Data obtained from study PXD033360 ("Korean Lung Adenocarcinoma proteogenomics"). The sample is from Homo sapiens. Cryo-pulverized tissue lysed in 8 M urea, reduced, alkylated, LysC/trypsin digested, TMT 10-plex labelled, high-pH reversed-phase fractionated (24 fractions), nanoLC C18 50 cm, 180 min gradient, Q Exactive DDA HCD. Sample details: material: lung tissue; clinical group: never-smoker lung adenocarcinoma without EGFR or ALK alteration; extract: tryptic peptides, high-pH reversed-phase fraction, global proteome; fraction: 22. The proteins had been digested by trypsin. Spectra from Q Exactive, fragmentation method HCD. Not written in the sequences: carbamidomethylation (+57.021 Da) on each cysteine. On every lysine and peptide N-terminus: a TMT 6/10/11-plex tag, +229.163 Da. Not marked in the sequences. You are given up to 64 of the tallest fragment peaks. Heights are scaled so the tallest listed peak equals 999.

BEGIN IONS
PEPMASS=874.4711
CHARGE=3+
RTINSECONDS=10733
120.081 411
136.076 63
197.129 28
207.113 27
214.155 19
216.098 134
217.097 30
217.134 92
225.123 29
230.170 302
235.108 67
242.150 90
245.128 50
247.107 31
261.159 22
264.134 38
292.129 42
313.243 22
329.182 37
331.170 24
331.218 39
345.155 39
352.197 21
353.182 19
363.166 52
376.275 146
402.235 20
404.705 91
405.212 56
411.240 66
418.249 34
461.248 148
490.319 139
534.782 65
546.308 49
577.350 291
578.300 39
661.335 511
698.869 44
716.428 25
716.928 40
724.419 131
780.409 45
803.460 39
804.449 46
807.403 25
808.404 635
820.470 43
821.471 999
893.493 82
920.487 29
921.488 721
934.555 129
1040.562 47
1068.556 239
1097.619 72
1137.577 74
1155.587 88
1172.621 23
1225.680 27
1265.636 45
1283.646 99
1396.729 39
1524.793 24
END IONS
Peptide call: TSQDFLFSQLQYLPFSNK 0.99
Modifications: only the fixed ones
Chemical formula: C117[13C]8H187N25[15N]2O34
Calculated monoisotopic mass: 2620.3943 Da
Bonds covered: 17 of 17
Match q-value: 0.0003
Organism: Homo sapiens
Observed mass: 2620.391 Da
Order not shown by the fragments: none
Ions assigned: 120.081 [imm. F]; 136.076 [imm. Y]; 207.113 [int FS-28]; 214.155 [int QL-28]; 216.098 [int SQ]; 217.097 [int FS-18]; 217.134 [int PF-28]; 230.170 [cleaved tag]; 235.108 [int FS]; 242.150 [int QL]; 245.128 [int PF]; 261.159 [int FL]; 264.134 [int QY-28]; 292.129 [int QY]; 329.182 [int SQL]; 331.218 [b1]; 345.155 [int FSQ-18]; 363.166 [int FSQ]; 376.275 [y1]; 402.235 [y5-18^2]; 405.212 [int LQY]; 411.240 [y5^2]; 418.249 [b2]; 490.319 [y2]; 546.308 [b3]; 577.350 [y3]; 661.335 [b4]; 724.419 [y4]; 780.409 [a5]; 803.460 [y5-18]; 804.449 [y5-17]; 808.404 [b5]; 821.471 [y5]; 893.493 [a6]; 921.488 [b6]; 934.555 [y6]; 1040.562 [a7]; 1068.556 [b7]; 1097.619 [y7]; 1137.577 [b8-18]; 1155.587 [b8]; 1225.680 [y8]; 1265.636 [b9-18]; 1283.646 [b9]; 1396.729 [b10]; 1524.793 [b11]